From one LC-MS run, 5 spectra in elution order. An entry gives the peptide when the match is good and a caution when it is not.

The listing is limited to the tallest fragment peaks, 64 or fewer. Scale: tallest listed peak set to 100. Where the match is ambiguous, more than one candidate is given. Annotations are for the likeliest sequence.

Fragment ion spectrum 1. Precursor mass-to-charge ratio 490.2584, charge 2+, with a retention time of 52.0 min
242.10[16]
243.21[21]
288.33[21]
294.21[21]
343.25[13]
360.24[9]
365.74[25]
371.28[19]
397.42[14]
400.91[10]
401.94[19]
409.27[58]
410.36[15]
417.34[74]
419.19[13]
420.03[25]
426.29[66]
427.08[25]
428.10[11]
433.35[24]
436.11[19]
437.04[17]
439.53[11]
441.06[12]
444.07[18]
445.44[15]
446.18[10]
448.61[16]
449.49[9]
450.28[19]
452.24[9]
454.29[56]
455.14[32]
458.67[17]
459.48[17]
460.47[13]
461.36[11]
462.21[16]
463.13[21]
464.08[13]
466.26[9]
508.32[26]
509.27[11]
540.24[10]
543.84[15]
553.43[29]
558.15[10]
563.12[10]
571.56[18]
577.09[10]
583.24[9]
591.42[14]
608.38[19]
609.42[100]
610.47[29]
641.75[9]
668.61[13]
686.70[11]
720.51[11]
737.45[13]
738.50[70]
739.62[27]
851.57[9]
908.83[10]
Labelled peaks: 294.21 is y2 +FK, 409.27 is y3 +N[Deamidated], 508.32 is y4 +V, 609.42 is y5 +T, 738.50 is y6 +E, 851.57 is y7 +L, 426.29 is y7++, 242.10 is b3 +AGL, 371.28 is b4 +E, 591.42 is y5-H2O, 454.29 is b5-H2O, 410.36 is y3 isotope, 509.27 is y4 isotope, 610.47 is y5 isotope, 739.62 is y6 isotope
Rank 1: AGLETVN[Deamidated]FK (99%)
Source protein: Ovalbumin-related protein X (SERPINB14C) (OVALX, A0A8V0YAS0)

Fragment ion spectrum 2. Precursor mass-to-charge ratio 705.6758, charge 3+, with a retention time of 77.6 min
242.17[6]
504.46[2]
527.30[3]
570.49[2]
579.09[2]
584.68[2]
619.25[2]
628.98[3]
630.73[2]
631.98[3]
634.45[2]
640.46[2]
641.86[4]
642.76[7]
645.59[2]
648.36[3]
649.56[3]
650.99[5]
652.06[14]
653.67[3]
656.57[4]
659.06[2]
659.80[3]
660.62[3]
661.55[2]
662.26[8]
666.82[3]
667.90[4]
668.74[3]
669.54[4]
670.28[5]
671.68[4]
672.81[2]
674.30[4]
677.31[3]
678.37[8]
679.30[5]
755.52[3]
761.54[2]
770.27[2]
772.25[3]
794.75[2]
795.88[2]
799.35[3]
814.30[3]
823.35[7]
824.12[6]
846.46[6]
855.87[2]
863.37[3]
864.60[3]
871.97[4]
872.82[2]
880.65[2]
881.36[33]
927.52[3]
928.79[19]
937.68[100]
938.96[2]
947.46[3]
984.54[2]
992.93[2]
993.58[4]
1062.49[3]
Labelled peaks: 846.46 is y7, 947.46 is y8 +T, 1062.49 is y9 +D, 631.98 is y11++ +AE, 823.35 is y14++ +NLR, 881.36 is y15++ +N[Deamidated], 937.68 is y16++ +L, 242.17 is b2 +LQ, 527.30 is b9++, 662.26 is y17-H2O+++, 928.79 is y16-H2O++ or y16-NH3++
Rank 1: LQLN[Deamidated]NLRAEDTGTYFC[Carbamidomethyl]AK (75%); alternatively LQLNN[Deamidated]LRAEDTGTYFC[Carbamidomethyl]AK (20%)
The site of the modification is ambiguous.
Source protein: Ig-like domain-containing protein (A0A8V0XL71)

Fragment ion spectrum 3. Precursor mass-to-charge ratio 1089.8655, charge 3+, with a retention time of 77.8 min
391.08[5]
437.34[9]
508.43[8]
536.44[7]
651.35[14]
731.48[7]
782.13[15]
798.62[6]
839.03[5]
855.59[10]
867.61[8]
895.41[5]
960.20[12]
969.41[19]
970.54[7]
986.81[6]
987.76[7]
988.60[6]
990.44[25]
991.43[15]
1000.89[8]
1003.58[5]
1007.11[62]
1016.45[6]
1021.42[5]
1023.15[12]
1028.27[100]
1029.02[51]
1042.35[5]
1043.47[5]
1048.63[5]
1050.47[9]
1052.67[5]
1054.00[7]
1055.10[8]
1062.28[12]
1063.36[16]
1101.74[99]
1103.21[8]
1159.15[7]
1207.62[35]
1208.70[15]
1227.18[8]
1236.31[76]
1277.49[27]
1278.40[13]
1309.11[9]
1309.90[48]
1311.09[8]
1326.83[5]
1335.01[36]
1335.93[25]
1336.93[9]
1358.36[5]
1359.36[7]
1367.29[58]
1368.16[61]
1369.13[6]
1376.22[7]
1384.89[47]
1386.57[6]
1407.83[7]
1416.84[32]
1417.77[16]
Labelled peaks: none made
Rank 1: unassigned

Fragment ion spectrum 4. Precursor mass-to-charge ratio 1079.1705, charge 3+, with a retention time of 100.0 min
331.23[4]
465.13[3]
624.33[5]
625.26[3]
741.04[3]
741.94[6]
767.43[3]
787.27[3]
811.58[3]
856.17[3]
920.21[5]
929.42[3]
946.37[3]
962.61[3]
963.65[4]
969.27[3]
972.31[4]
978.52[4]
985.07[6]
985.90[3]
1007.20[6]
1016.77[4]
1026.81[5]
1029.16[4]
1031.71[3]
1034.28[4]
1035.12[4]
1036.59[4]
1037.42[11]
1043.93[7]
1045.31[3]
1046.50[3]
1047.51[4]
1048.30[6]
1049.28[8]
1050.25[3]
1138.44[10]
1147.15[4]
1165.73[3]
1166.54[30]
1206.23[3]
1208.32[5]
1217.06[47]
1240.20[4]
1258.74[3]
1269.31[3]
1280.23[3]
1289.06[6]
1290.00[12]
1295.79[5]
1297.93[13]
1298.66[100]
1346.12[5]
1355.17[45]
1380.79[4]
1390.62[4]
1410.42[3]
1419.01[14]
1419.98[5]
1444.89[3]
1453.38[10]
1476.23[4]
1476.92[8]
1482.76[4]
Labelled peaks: 331.23 is y3 +GVR, 767.43 is y7, 1031.71 is y9 +TY, 1482.76 is y13, 856.17 is y15++ +LD, 920.21 is y17++ +GA, 1166.54 is y22++, 1217.06 is y23++ +T, 1297.93 is y24++ +Y, 1419.01 is y27++ +GAI, 1476.23 is y28++ +D, 962.61 is b10, 1453.38 is b28++, 1290.00 is y24-NH3++, 624.33 is b7-NH3, 625.26 is b7-NH3 isotope
Rank 1: GNIDGAIYTGNSFSGALDHEANTYLHAN[Deamidated]GVR (80%)

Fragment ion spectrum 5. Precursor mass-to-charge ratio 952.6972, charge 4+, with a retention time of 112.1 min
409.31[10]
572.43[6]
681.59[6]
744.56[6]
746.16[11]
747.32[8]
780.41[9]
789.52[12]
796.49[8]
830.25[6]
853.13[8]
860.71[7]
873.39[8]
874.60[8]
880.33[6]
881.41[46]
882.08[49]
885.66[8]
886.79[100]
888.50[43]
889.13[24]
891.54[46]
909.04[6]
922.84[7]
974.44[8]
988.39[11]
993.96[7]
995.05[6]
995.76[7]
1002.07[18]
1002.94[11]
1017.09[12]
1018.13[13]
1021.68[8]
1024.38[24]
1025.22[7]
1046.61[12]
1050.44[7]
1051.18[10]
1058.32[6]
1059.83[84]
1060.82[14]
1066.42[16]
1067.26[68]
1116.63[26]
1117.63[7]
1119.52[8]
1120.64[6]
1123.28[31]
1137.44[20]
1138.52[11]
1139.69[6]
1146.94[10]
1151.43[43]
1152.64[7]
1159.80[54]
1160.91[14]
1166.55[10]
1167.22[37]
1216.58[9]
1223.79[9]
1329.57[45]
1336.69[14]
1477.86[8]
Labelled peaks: 1477.86 is y12, 853.13 is y14++ +QV, 881.41 is y15++ +G, 1059.83 is y18++ +EQV, 1159.80 is y20++ +SI, 1216.58 is y21++ +I, 1329.57 is y23++ +PE, 886.79 is y23+++, 1146.94 is y29+++, 873.39 is b7, 988.39 is b8 +D, 1151.43 is b9 +Y, 974.44 is b16++, 1024.38 is b17++ +V
Rank 1: QIEC[Propionamide]QAEDYPEISIEQVGQVVQC[Carbamidomethyl]DVHYGLVC[Carbamidomethyl]K (35%)

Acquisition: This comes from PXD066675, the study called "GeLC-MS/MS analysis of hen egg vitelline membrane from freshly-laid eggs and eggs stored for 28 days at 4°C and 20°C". Sample: Gallus gallus. The sample: strain: Lohmann Tradition laying hens; material: egg vitelline membrane; time: 0 days (freshly laid); treatment: none (freshly laid). Proteolysis: trypsin. The mass spectrometer used for acquisition was LTQ Orbitrap Velos. Fragments were measured at unit resolution, so match them within 0.5 m/z.